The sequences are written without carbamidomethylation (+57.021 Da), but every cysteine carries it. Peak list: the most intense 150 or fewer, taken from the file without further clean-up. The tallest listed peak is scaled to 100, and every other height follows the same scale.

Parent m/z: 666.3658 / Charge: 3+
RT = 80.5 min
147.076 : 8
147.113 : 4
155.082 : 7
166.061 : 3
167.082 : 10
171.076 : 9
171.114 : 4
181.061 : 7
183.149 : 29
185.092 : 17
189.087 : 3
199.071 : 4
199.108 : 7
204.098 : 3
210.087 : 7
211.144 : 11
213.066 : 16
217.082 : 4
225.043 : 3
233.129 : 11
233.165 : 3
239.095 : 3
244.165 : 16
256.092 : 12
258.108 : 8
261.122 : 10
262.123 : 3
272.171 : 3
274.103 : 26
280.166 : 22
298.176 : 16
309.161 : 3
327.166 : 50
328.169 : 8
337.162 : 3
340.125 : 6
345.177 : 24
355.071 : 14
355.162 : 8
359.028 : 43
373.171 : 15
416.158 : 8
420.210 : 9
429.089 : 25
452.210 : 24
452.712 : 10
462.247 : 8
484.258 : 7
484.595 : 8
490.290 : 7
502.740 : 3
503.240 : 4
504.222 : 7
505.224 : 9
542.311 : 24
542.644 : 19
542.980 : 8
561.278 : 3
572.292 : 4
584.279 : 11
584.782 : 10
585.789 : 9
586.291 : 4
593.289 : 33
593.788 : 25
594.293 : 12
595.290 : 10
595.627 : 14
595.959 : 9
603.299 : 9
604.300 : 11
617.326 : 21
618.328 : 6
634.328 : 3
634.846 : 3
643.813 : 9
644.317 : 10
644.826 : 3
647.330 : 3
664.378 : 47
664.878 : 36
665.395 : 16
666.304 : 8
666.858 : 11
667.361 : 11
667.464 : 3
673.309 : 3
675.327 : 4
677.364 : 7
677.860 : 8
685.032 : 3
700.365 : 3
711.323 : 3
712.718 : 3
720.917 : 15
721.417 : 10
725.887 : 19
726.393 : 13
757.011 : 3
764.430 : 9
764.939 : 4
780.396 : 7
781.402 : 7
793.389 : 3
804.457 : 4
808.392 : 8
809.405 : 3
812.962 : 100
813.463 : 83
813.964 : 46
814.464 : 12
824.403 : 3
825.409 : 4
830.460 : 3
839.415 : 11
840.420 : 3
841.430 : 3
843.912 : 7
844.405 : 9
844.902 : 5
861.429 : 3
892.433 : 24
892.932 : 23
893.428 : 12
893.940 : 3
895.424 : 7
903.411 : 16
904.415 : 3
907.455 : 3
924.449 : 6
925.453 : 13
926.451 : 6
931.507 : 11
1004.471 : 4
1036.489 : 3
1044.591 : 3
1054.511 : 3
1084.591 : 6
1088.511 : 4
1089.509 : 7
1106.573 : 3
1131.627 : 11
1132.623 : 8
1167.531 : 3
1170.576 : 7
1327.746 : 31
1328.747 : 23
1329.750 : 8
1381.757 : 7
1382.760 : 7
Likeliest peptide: ESGVPSLPVSLTSIKEEPK [0.99]
PTMs: none | Elemental formula: C88H149N21O31 | Error: +1.4 ppm | Explained intensity: 37% | Organism: Homo sapiens | Order not shown by the fragments: E1-S2, P8-V9, S13-E17
Peak assignments: {"147.113": "y1", "189.087": "a2", "199.071": "b2-H2O", "217.082": "b2", "244.165": "y2", "256.092": "b3-H2O", "274.103": "b3", "280.166": "int. PSL-H2O", "298.176": "int. PSL", "345.177": "a4", "355.162": "b4-H2O", "373.171": "b4", "452.210": "b5-H2O", "664.378": "y12²⁺", "664.878": "y12²⁺+i", "720.917": "y13²⁺", "721.417": "y13²⁺+i", "764.430": "y14²⁺", "812.962": "y15²⁺", "813.463": "y15²⁺+i", "813.964": "y15²⁺+2i", "814.464": "y15²⁺+3i", "830.460": "y7", "931.507": "y8", "1044.591": "y9", "1131.627": "y10", "1132.623": "y10+i", "1327.746": "y12", "1328.747": "y12+i", "1329.750": "y12+2i"}

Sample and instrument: The sample under study is from Homo sapiens. The sample: strain: U2OS; extract: His10-SUMO-2 conjugate purification (denaturing). Enzyme: trypsin. Fragmentation method: HCD.